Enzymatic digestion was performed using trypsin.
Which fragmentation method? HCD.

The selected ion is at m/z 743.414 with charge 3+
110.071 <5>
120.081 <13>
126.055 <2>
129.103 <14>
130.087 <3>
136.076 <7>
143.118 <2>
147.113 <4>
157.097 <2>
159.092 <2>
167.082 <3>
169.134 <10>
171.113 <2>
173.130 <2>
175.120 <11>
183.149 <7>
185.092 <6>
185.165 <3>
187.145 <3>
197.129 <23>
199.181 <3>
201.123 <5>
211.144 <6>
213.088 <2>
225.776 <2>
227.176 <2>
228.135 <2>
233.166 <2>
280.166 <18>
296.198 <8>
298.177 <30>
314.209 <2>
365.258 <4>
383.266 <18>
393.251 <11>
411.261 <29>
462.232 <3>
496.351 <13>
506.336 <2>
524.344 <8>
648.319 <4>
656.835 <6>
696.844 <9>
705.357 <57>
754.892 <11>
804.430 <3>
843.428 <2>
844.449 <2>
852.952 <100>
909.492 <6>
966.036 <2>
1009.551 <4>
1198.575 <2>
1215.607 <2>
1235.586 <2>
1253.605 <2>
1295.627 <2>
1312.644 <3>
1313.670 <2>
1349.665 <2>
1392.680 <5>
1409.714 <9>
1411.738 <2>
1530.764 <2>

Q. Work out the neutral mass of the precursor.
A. From (m/z − 1.00728) × 3 we get 2227.220 Da.

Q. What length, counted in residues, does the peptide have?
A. It has 20 residues.

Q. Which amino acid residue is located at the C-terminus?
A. Arginine (R)

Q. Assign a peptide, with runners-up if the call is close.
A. {"LPSLIPVVPPPELERETGER": 0.99}

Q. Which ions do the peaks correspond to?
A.
| m/z | ion |
|---|---|
| 175.120 | y(1) |
| 462.232 | y(4) |
| 1215.607 | y(10) |
| 1312.644 | y(11) |
| 656.835 | y(11) 2+ |
| 1409.714 | y(12) |
| 705.357 | y(12) 2+ |
| 754.892 | y(13) 2+ |
| 804.430 | y(14) 2+ |
| 852.952 | y(15) 2+ |
| 909.492 | y(16) 2+ |
| 966.036 | y(17) 2+ |
| 1009.551 | y(18) 2+ |
| 211.144 | b(2) |
| 298.177 | b(3) |
| 411.261 | b(4) |
| 524.344 | b(5) |
| 1198.575 | y(10)-NH3 |
| 1295.627 | y(11)-NH3 |
| 648.319 | y(11)-NH3 2+ |
| 1392.680 | y(12)-NH3 |
| 696.844 | y(12)-NH3 2+ |
| 280.166 | b(3)-H2O |
| 393.251 | b(4)-H2O |
| 506.336 | b(5)-H2O |
| 183.149 | a(2) |
| 383.266 | a(4) |
| 496.351 | a(5) |
| 157.097 | int(PS-CO) |
| 167.082 | int(PS-H2O) |
| 169.134 | int(PV-CO) |
| 173.130 | int(SL-CO) |
| 185.092 | int(PS) |
| 197.129 | int(PV) |
| 199.181 | int(LI-CO) |
| 201.123 | int(SL) |
| 227.176 | int(LI) |
| 296.198 | int(PVV) |
| 314.209 | int(SLI) |

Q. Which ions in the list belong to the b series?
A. b2, b3, b4 and b5.